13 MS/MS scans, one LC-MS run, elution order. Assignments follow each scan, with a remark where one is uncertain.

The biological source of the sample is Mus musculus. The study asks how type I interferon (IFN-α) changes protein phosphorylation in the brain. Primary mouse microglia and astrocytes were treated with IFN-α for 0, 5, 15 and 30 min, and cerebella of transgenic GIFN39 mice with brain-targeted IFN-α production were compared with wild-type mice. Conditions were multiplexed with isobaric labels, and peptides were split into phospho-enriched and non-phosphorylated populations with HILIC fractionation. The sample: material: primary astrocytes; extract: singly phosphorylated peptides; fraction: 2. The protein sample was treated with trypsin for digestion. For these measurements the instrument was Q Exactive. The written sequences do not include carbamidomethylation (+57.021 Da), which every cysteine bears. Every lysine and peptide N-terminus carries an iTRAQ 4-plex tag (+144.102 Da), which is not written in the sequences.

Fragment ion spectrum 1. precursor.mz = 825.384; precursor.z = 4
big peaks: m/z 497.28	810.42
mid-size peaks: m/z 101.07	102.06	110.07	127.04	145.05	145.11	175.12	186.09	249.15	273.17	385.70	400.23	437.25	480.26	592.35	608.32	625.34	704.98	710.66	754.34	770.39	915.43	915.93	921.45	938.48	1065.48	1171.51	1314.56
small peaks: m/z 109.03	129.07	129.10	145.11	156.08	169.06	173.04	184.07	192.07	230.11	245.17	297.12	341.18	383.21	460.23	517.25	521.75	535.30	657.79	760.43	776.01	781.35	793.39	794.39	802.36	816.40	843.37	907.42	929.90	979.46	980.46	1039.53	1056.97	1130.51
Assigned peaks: y1 (175.12); y3 (400.23); y4 (497.28); y4 2+ (249.15); y5 (625.34); y7 (810.42); y8 (938.48); y9 (1039.53); b1 (273.17); b5 (770.39); b5 2+ (385.70); b10 (1314.56); b10 2+ (657.79); b13 2+ (915.43); b14 2+ (979.46); b16 2+ (1065.48); b16 3+ (710.66); y3-NH3 (383.21); y4-NH3 (480.26); y5-NH3 (608.32); y7-NH3 (793.39); y8-NH3 (921.45); b16-NH3 2+ (1056.97); a1 (245.17); int QG (186.09); int TQ (230.11); Q immonium (101.07); E immonium (102.06); tag ion (145.11); b13 2+ iso1 (915.93)
Match: QPREDGNEEDKENQGDETQGQQPPQR via the M+1 peak
Assignment confidence: 98%
PTMs: only the fixed ones | Elemental formula: C126[13C]6H209N43[15N]2O54 | Theoretical neutral mass: 3296.5134 Da | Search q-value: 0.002 | Protein: Y-box-binding protein 1 (Ybx1, P62960) | Residues whose order the peaks leave open: P2-D5, G6-D10, K11-N13, G15-D16, G20-Q21, P24-Q25

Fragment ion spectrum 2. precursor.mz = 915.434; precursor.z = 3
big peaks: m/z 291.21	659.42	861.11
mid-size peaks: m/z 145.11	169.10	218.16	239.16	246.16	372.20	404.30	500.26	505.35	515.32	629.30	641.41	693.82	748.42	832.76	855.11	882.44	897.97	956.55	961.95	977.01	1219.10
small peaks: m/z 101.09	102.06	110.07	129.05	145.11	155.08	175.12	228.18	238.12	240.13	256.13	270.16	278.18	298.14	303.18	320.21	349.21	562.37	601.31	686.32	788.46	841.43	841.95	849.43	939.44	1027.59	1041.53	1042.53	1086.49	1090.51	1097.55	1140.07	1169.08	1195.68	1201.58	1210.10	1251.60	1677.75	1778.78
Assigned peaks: y1 (291.21); y2 (404.30); y3 (505.35); y4 (562.37); y5 (659.42); y6 (788.46); y8 (956.55); y9 (1027.59); y11 (1195.68); y14 2+ (748.42); b1 (246.16); b2 (303.18); y5-H2O (641.41); b3-H3PO4 (372.20); b4-H3PO4 (500.26); b5-H3PO4 (629.30); b6-H3PO4 (686.32); a1 (218.16); parent-H3PO4 3+ (882.44); int PG (155.08); int PA (169.10); int PGT-H2O (238.12); int PAA (240.13); int PGT (256.13); int PAE (298.14); E immonium (102.06); tag ion (145.11)
Match: TGS[Phospho]QEGTSM[Oxidation]EGSRPAAPAEPGTLK via the M+1 peak
Assignment confidence: 99%
PTMs: phosphorylation on S3 and oxidation on M9 | Elemental formula: C104[13C]6H184N31[15N]2O44PS | Theoretical neutral mass: 2742.2775 Da | Protein: Protein HID1 (Hid1, Q8R1F6) | Residues whose order the peaks leave open: S3-E10, G11-R13, P14-A15, P17-A18

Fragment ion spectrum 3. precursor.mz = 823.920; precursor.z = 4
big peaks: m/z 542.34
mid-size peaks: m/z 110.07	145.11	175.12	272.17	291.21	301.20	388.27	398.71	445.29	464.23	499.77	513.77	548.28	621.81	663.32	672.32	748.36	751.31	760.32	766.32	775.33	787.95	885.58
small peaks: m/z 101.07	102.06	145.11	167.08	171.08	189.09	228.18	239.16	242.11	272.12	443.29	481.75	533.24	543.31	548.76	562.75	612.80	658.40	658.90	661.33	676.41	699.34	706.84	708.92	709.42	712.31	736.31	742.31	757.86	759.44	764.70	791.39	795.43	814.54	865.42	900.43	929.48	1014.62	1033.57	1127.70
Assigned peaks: y1 (291.21); y2 (388.27); y3 (445.29); y4 (542.34); y5 (814.54); y6 (885.58); y6 2+ (443.29); y7 (1014.62); y8 (1127.70); y10 2+ (658.40); y11 2+ (708.92); y12 2+ (759.44); y13 2+ (787.95); b3 (543.31); b6-H3PO4 2+ (398.71); Q immonium (101.07); E immonium (102.06); tag ion (145.11); y10 2+ iso1 (658.90); y11 2+ iso1 (709.42)
Match: NQRPSS[Phospho]M[Oxidation]VSETSTAGTTSTLEAKPGPK via the M+2 peak
Assignment confidence: 60%
Next best: NQRPS[Phospho]SM[Oxidation]VSETSTAGTTSTLEAKPGPK via the M+2 peak (30%)
Too few site-determining ions to place the modification firmly.
Protein: Pleckstrin homology domain-containing family A member 7 (Plekha7, Q3UIL6)

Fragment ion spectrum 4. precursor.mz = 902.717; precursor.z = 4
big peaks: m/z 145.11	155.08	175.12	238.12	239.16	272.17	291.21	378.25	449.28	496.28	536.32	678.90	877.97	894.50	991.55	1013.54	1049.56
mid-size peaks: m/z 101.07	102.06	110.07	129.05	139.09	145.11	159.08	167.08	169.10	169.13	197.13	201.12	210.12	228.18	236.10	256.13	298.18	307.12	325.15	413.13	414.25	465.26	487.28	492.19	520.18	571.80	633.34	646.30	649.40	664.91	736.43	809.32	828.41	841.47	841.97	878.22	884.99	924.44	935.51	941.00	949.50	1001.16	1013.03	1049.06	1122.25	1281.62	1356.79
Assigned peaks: y1 (291.21); y2 (378.25); y3 (449.28); y4 (536.32); y5 (649.40); y6 (736.43); y8 (894.50); y9 (991.55); y9 2+ (496.28); b9 (1356.79); b9 2+ (678.90); b12 2+ (841.47); b13 2+ (884.99); b14 2+ (949.50); b14 3+ (633.34); b15 2+ (1013.54); b16 2+ (1049.06); y9-H2O 2+ (487.28); b14-NH3 2+ (941.00); parent-H3PO4 4+ (877.97); int PG (155.08); int SA (159.08); int AP (169.10); int SL (201.12); int APS-H2O (238.12); int APS (256.13); int PSS[Phospho]PA (520.18); Q immonium (101.07); E immonium (102.06); tag ion (145.11); b12 2+ iso1 (841.97); parent-H3PO4 4+ iso1 (878.22); b16 2+ iso1 (1049.56)
Match: KFSGFSAAKPNNSEQAPSS[Phospho]PAPGTSLSASK via the M+1 peak
Assignment confidence: 70%
Next best: KFSGFSAAKPNNSEQAPS[Phospho]SPAPGTSLSASK via the M+1 peak (20%)
Too few site-determining ions to place the modification firmly.
Protein: DNA ligase 3 (Lig3, P97386)

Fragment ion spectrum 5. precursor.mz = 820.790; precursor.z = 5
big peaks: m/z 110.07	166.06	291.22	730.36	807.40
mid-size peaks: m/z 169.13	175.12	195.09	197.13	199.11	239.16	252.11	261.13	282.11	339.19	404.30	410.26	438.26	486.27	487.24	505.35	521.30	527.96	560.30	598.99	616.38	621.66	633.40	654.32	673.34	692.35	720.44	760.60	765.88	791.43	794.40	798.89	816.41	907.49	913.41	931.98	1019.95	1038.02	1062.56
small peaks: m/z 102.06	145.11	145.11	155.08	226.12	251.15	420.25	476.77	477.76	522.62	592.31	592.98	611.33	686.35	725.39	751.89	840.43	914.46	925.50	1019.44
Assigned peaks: y1 (291.22); y2 (404.30); y3 (505.35); y4 (633.40); y5 (720.44); y7 2+ (486.27); y9 2+ (592.31); y12 2+ (840.43); b2 (339.19); b3 (438.26); b5 (725.39); b7 (925.50); b8 (1062.56); b9 2+ (560.30); b11 2+ (673.34); b12 2+ (730.36); b12 3+ (487.24); b13 2+ (765.88); b14 2+ (816.41); b16 2+ (914.46); y4-NH3 (616.38); y7-NH3 2+ (477.76); y12-H3PO4 2+ (791.43); b3-H2O (420.25); b4-H2O (521.30); b6-H2O (794.40); b7-H2O (907.49); b14-H2O 2+ (807.40); a3 (410.26); int GP (155.08); int PV-CO (169.13); int HG (195.09); int PV (197.13); int TP (199.11); int LH (251.15); int NH (252.11); E immonium (102.06); H immonium (110.07); tag ion (145.11)
Match: GHVTWSLHGPENATPVPDS[Phospho]PDGKS[Phospho]PDNHSQTLK via the M+2 peak
Assignment confidence: 75%
Next best: GHVTWSLHGPENAT[Phospho]PVPDSPDGKS[Phospho]PDNHSQTLK via the M+2 peak (20%)
Too few site-determining ions to place the modification firmly.
Protein: Tyrosine-protein phosphatase non-receptor type 12 (Ptpn12, P35831)

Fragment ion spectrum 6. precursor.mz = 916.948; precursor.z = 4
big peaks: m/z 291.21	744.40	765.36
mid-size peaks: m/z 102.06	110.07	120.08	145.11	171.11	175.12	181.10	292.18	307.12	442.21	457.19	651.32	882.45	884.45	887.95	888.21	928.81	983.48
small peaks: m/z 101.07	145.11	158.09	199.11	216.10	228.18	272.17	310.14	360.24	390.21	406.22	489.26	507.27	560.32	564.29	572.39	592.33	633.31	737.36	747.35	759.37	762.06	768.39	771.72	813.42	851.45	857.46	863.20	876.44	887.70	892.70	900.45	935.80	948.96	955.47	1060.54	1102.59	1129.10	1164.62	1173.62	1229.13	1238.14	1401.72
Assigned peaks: y1 (175.12); y3 (390.21); y5 (560.32); y7 (744.40); b1 (292.18); b2 (406.22); b3 (507.27); b4 (564.29); b5 (651.32); b6 (765.36); y1-NH3 (158.09); y9-H3PO4 (900.45); b3-H2O (489.26); b5-H2O (633.31); b6-H2O (747.35); int PTEE (457.19); Q immonium (101.07); E immonium (102.06); F immonium (120.08); tag ion (145.11)
Match: FNTGSNPTEEAATSSRPFKVAGQSS[Phospho]PSGIQSR via the M+1 peak
Assignment confidence: 45%
Next best: FNTGSNPTEEAATSSRPFKVAGQ[Deamidated]S[Phospho]SPSGIQSR (25%); FNTGSNPTEEAATSSRPFKVAGQS[Phospho]SPSGIQSR via the M+1 peak (5%); something else (25%)

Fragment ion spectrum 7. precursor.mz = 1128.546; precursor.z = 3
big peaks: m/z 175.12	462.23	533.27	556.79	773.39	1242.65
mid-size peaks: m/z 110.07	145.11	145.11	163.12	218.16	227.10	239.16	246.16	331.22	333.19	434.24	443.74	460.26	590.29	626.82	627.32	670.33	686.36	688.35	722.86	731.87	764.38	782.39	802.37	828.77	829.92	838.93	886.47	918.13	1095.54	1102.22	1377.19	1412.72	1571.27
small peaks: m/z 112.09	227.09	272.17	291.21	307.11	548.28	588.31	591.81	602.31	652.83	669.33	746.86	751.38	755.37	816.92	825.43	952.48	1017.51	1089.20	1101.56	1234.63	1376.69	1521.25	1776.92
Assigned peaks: y1 (175.12); y2 (331.22); y3 (460.26); y5 (686.36); y6 (773.39); y7 (886.47); y7 2+ (443.74); y9 2+ (556.79); b1 (246.16); b2 (333.19); b3 (462.23); b4 (533.27); b5 (590.29); b7 (802.37); b9 2+ (602.31); b10 2+ (652.83); b11 2+ (688.35); b12 2+ (731.87); b13 2+ (782.39); b14 2+ (838.93); y9-NH3 2+ (548.28); y11-H3PO4 2+ (626.82); y24-H3PO4 2+ (1376.69); b6-H2O (669.33); b12-H2O 2+ (722.86); b14-H2O 2+ (829.92); a1 (218.16); a3 (434.24); int PE (227.10); R-NH3 immonium (112.09); tag ion (145.11); y11-H3PO4 2+ iso1 (627.32); b6-H2O iso1 (670.33); y24-H3PO4 2+ iso1 (1377.19)
Match: TSEAGPDKETASTLVQEAS[Phospho]PELSPEERR via the M+1 peak
Assignment confidence: 60%
Next best: TSEAGPDKETASTLVQ[Deamidated]EAS[Phospho]PELSPEERR (40%)
A deamidated peptide is hard to tell from a heavier isotope of the unmodified one.
Protein: Cholesin (Chlsn, Q9CXL3)

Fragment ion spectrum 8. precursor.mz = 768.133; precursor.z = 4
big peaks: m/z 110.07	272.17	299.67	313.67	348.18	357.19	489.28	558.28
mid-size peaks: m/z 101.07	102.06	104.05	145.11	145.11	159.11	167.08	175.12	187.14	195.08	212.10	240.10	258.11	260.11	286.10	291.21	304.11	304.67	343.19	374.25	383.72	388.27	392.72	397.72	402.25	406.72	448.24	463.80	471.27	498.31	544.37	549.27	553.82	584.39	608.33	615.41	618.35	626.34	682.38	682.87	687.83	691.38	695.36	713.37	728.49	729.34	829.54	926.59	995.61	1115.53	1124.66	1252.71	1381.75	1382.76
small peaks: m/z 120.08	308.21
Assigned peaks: y1 (175.12); y2 (272.17); y3 (544.37); y4 (615.41); y4 2+ (308.21); y5 (728.49); y6 (829.54); y7 (926.59); y7 2+ (463.80); b3 (402.25); b4 (489.28); b5 (626.34); b5 2+ (313.67); b6 (713.37); b6 2+ (357.19); b7 2+ (406.72); b10 2+ (558.28); b12 2+ (687.83); y8-H3PO4 (995.61); y8-H3PO4 2+ (498.31); y9-H3PO4 (1124.66); y10-H3PO4 (1252.71); y11-H3PO4 (1381.75); y11-H3PO4 2+ (691.38); b4-H2O (471.27); b5-H2O (608.33); b5-H2O 2+ (304.67); b6-H2O (695.36); b6-H2O 2+ (348.18); b7-H2O 2+ (397.72); b8-H2O 2+ (448.24); b10-H2O 2+ (549.27); b13-H2O 2+ (729.34); a3 (374.25); int EQ-H2O (240.10); int EQ (258.11); int MQ (260.11); int TSD-H2O (286.10); int TSD (304.11); Q immonium (101.07); E immonium (102.06); M immonium (104.05); H immonium (110.07); tag ion (145.11); y11-H3PO4 iso1 (1382.76)
Match: SGISHSVTSDMQTIEQES[Phospho]PTLAKPR via the M+2 peak
Assignment confidence: 99%
PTMs: phosphorylation on S18 | Elemental formula: C120[13C]6H212N35[15N]2O47PS | Theoretical neutral mass: 3066.4937 Da | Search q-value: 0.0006 | Protein: ADP-ribosylation factor GTPase-activating protein 3 (Arfgap3, Q9D8S3) | Residues whose order the peaks leave open: S1-I3, T8-D10, M11-Q12, T13-S18

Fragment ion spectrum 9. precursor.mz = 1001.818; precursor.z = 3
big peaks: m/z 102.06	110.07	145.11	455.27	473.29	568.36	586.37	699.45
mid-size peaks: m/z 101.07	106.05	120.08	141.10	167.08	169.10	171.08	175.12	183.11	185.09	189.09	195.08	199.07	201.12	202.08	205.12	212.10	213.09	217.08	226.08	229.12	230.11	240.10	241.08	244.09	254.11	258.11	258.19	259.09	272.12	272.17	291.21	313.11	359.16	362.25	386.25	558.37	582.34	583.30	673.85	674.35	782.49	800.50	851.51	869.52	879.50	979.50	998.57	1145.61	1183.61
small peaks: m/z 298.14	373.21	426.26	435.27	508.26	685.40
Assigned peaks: y1 (106.05); y2 (205.12); b1 (258.19); b2 (386.25); b3 (473.29); b4 (586.37); b5 (699.45); b6 (800.50); y9-H2O 2+ (508.26); y11-H2O (1183.61); b3-H2O (455.27); b4-H2O (568.36); b6-H2O (782.49); b7-H3PO4 (869.52); a4 (558.37); int TQE (359.16); Q immonium (101.07); E immonium (102.06); tag ion (145.11)
Match: LQSLLTS[Phospho]QENSSTTSPARNSLTQEVS via the M+1 peak
Assignment confidence: 50%
Next best: LQSLLTSQ[Deamidated]ENS[Phospho]STTSPARNSLTQEVS (10%); LQSLLTSQENSSTTSPARNS[Phospho]LTQEVS via the M+1 peak (10%); LQSLLTSQENSSTTSPARNSLT[Phospho]QEVS via the M+1 peak (5%); something else (25%)

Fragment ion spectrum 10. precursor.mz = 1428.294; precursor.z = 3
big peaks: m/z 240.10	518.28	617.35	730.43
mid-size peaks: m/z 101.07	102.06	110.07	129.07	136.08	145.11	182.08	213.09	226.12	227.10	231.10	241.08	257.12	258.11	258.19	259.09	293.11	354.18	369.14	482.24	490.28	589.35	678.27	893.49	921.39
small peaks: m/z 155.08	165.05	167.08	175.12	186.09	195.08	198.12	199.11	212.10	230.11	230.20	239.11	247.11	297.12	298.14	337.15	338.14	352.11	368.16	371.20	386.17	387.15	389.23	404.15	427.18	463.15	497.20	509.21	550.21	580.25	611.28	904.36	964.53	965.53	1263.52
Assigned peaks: y1 (182.08); y7 (921.39); b1 (258.19); b2 (389.23); b3 (518.28); b4 (617.35); b5 (730.43); b6 (893.49); b7 (964.53); y2-H2O (293.11); y4-H2O (550.21); y5-H2O (678.27); y7-NH3 (904.36); y21-NH3 2+ (1263.52); a1 (230.20); a3 (490.28); a4 (589.35); int GQ (186.09); int QP-CO (198.12); int EP-CO (199.11); int QT-H2O (212.10); int TE-H2O (213.09); int QP (226.12); int EP (227.10); int QT (230.11); int TE (231.10); int EQ-H2O (240.10); int EE-H2O (241.08); int QQ (257.12); int EQ (258.11); int EE (259.09); int PEA (298.14); int QQP (354.18); int QQE-H2O (368.16); int EQE-H2O (369.14); int QQE (386.17); int EQE (387.15); int EPEA (427.18); int QQPQ (482.24); int PQQQE (611.28); Q immonium (101.07); E immonium (102.06); H immonium (110.07); Y immonium (136.08); tag ion (145.11); b7 iso1 (965.53)
Match: LMEVLYASDEQEGQTEEPEAEEQAHDQQPQQQEEY via the M+3 peak
Assignment confidence: 75%
Next best: something else (25%)

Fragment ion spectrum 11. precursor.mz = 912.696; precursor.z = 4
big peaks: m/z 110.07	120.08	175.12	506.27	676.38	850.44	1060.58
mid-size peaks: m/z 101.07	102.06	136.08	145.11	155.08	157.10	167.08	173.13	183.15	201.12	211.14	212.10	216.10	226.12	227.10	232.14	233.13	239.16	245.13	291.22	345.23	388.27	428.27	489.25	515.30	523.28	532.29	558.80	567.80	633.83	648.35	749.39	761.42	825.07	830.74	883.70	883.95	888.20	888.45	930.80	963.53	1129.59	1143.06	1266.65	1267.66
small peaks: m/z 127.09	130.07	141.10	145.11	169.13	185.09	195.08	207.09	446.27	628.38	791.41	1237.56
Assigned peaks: y1 (175.12); y4 (506.27); y6 (648.35); y7 (749.39); y8 (850.44); y9 (963.53); y10 (1060.58); b1 (232.14); b2 (345.23); b3 (446.27); b6 (761.42); y2-NH3 (245.13); y4-NH3 (489.25); y12-H3PO4 (1266.65); y12-H3PO4 2+ (633.83); b3-H2O (428.27); b4-H2O (515.30); b5-H2O (628.38); int SL-CO (173.13); int PL-CO (183.15); int SL (201.12); int PL (211.14); int SQ (216.10); Q immonium (101.07); E immonium (102.06); H immonium (110.07); F immonium (120.08); tag ion (145.11)
Match: SLTSLDTALAELRDNHSQADHS[Phospho]PLTTAAPFSR via the M+1 peak
Assignment confidence: 90%
PTMs: phosphorylation on S22 | Elemental formula: C149[13C]3H245N45[15N]O56P | Theoretical neutral mass: 3645.7546 Da | Residues whose order the peaks leave open: S4-D6, T7-S22, P29-S31

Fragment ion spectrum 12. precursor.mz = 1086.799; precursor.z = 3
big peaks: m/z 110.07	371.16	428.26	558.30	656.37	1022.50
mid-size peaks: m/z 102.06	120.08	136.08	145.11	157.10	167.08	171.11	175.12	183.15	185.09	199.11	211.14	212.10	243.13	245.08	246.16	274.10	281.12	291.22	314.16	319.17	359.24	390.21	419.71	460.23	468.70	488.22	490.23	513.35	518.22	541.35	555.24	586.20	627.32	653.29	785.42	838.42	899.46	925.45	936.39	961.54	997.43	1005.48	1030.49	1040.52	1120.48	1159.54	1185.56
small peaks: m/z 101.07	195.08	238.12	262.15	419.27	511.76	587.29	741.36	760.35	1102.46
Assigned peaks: y1 (175.12); y2 (262.15); y3 (319.17); y4 (390.21); y6 (558.30); y9 (936.39); y9 2+ (468.70); y11 (1120.48); b1 (246.16); b2 (359.24); b7 (997.43); y7-H3PO4 (627.32); y7-H3PO4 2+ (314.16); y8-H3PO4 (741.36); y9-H3PO4 (838.42); y9-H3PO4 2+ (419.71); y10-H3PO4 (925.45); y11-H3PO4 (1022.50); y11-H2O (1102.46); y11-H3PO4 2+ (511.76); y12-H3PO4 (1185.56); b3-H3PO4 (428.26); b4-H3PO4 (541.35); b5-H3PO4 (656.37); b6-H3PO4 (785.42); b7-H3PO4 (899.46); int PS-CO (157.10); int PS-H2O (167.08); int PT-CO (171.11); int PS (185.09); int PT (199.11); int PN (212.10); int DE (245.08); int TGD (274.10); int PTGD (371.16); int PTGDF (518.22); int PSPTGD (555.24); E immonium (102.06); F immonium (120.08); Y immonium (136.08); tag ion (145.11)
Match: TIS[Phospho]IDENM[Oxidation]EPSPTGDFYPSPNS[Phospho]PAAGSR via the M+1 peak
Assignment confidence: 90%
PTMs: phosphorylation on S3, oxidation on M8 and phosphorylation on S22 | Elemental formula: C129[13C]3H203N34[15N]O55P2S | Theoretical neutral mass: 3256.3431 Da | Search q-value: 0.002 | Residues whose order the peaks leave open: S3-N7, M8-Y17, P18-S19, P20-S22, P23-A24

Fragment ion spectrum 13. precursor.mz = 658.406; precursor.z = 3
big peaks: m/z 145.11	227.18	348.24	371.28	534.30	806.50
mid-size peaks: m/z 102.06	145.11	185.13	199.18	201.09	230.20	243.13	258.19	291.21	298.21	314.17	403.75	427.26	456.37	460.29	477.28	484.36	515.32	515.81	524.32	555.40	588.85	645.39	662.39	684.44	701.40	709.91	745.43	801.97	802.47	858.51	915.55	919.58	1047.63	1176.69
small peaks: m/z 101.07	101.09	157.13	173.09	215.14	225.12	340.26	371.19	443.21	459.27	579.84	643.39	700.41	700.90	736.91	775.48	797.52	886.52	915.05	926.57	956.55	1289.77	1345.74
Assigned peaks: y1 (291.21); y2 (348.24); y3 (477.28); y4 (534.30); y5 (806.50); y5 2+ (403.75); y6 (919.58); y6 2+ (460.29); y7 (1047.63); y7 2+ (524.32); y8 (1176.69); y8 2+ (588.85); y9 (1289.77); y9 2+ (645.39); y10 2+ (709.91); y11 2+ (745.43); y12 2+ (801.97); y13 2+ (858.51); b1 (258.19); b2 (371.28); b3 (484.36); b4 (555.40); b5 (684.44); b6 (797.52); b7 (926.57); y3-H2O (459.27); y7-NH3 2+ (515.81); y8-H2O 2+ (579.84); y10-H2O 2+ (700.90); y10-NH3 2+ (701.40); y11-NH3 2+ (736.91); a1 (230.20); a3 (456.37); int LA-CO (157.13); int AE-CO (173.09); int LA (185.13); int LL-CO (199.18); int AE (201.09); int EL-CO (215.14); int EL-H2O (225.12); int LL (227.18); int EL (243.13); int LLA (298.21); int LAE (314.17); int LEQ (371.19); int LLAE (427.26); int AELE (443.21); int EQLK (643.39); Q immonium (101.07); E immonium (102.06); tag ion (145.11); y12 2+ iso1 (802.47)
Match: ILLAELEQLKGQ[Deamidated]GK
Assignment confidence: 99%
PTMs: deamidation on Q12 | Elemental formula: C81[13C]9H157N20[15N]3O25 | Theoretical neutral mass: 1972.1934 Da | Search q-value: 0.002 | Protein: Vimentin (Vim, P20152) | Residues whose order the peaks leave open: none